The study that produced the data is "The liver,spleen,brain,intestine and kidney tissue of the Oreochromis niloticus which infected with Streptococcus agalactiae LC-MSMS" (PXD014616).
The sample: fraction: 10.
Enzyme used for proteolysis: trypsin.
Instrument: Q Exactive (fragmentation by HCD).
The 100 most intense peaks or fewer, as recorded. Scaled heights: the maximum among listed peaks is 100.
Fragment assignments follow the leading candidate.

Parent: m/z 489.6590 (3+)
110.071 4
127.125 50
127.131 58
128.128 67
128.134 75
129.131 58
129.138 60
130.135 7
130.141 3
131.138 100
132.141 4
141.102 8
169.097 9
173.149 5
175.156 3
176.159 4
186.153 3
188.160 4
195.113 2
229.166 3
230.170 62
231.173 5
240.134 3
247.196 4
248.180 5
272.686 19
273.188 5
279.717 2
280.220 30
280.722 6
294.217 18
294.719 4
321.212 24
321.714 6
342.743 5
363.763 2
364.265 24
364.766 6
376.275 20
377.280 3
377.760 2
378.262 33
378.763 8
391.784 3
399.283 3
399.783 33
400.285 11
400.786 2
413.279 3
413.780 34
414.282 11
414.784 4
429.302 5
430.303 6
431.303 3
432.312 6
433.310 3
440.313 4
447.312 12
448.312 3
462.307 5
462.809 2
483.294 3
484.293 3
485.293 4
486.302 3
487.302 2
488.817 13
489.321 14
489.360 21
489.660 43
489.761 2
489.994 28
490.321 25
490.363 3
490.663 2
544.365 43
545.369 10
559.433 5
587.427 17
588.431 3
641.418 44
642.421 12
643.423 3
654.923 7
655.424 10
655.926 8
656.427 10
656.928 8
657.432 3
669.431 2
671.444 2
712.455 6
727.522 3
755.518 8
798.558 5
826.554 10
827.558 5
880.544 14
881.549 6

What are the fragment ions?
y1 (376.275), y2 (447.312), y3 (544.365), y3^2+ (272.686), y4 (641.418), y4^2+ (321.212), y5 (712.455), y7 (880.544), b1 (587.427), b1^2+ (294.217), b2^2+ (342.743), b3 (755.518), b3^2+ (378.262), b4 (826.554), b4^2+ (413.780), b5^2+ (462.307), y2-H2O (429.302), a1 (559.433), a3 (727.522), a4 (798.558), p^3+ (489.660), int PA-CO (141.102), int PA (169.097), int PP (195.113), int PAA (240.134), whole tag (230.170), reporter (127.125), reporter (127.131), reporter (128.128), reporter (128.134), reporter (129.131), reporter (129.138), reporter (130.135), reporter (130.141), reporter (131.138), reporter isotope (132.141), whole tag isotope (231.173), y3^2+ isotope (273.188), b1^2+ isotope (294.719), y4^2+ isotope (321.714), y1 isotope (377.280), b3^2+ isotope (378.763), b4^2+ isotope (414.282), b4^2+ 2nd isotope (414.784), y2 isotope (448.312), b5^2+ isotope (462.809), p^3+ isotope (489.994), y3 isotope (545.369), b1 isotope (588.431), y4 isotope (642.421), y4 2nd isotope (643.423), b4 isotope (827.558), y7 isotope (881.549)

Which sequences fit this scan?
[TMT6plex]-K[TMT6plex]PAAPPAK[TMT6plex] (0.99)